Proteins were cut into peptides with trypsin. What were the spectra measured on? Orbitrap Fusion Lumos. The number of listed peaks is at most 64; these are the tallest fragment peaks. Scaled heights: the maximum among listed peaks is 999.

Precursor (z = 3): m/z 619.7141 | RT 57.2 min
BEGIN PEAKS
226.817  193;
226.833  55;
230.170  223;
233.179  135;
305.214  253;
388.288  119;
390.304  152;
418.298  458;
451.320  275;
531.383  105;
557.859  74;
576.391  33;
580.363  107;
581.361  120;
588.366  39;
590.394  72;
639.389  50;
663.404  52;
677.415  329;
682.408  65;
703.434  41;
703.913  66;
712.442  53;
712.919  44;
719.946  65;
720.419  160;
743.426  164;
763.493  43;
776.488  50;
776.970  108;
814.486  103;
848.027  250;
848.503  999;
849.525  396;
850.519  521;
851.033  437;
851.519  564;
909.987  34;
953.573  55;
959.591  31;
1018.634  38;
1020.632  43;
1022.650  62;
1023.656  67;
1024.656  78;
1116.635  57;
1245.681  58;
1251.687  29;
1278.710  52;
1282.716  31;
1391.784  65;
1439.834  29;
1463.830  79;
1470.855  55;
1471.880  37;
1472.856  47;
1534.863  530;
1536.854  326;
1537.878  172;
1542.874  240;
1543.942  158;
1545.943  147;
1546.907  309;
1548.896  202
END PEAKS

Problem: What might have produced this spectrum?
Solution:
#1 (tmtpro)-LYTK(tmtpro)YEK(tmtpro) - 99%

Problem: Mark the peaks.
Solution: y1 = 451.320; y2 = 580.363; y3 = 743.426; y4(2+) = 588.366; y6 = 1439.834; y6(2+) = 720.419; b1 = 418.298; b2 = 581.361; b3 = 682.408; b4(2+) = 557.859; b5(2+) = 639.389; b6(2+) = 703.913; a1 = 390.304; intact tag = 305.214

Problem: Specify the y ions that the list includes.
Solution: y1, y2, y3, y4 and y6.